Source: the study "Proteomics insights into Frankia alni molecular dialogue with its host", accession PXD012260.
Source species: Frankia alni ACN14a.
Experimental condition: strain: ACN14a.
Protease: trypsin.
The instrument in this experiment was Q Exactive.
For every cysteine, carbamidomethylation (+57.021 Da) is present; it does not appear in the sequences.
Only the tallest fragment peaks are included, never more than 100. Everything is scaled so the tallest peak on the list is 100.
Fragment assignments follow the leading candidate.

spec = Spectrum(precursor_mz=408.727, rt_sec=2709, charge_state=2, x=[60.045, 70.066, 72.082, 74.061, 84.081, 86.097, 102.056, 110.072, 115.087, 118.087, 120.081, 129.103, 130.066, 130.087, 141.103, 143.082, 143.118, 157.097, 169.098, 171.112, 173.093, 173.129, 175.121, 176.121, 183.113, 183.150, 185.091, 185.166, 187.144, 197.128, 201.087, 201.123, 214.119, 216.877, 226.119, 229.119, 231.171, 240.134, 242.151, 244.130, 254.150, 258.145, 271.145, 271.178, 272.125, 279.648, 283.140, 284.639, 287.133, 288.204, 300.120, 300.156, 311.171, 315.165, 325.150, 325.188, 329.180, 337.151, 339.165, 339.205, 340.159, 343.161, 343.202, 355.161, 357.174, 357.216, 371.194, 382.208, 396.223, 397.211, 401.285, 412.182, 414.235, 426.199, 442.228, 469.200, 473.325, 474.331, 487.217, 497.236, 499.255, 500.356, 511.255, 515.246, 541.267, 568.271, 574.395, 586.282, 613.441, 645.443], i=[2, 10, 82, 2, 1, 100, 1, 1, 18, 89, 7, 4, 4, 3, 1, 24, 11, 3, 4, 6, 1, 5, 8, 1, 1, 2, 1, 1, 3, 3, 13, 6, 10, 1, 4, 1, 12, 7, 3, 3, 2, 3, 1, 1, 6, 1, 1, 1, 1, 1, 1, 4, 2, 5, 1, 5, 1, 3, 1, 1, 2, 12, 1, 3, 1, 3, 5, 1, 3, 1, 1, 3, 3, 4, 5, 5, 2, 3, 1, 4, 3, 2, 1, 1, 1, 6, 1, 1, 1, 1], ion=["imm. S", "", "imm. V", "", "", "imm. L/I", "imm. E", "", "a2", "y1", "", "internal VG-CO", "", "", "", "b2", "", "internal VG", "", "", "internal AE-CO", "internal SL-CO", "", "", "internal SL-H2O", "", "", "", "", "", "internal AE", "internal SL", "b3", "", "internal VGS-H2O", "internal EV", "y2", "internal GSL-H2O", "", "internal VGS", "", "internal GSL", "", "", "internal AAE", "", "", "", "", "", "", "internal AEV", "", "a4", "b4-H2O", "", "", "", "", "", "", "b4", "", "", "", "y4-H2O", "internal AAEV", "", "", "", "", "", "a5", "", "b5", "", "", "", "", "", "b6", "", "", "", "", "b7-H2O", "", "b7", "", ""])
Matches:
  AAAEVGSLV: secure
PTMs: none
Elemental formula: C35H61N9O13
Backbone bonds with an ion: 7 of 8
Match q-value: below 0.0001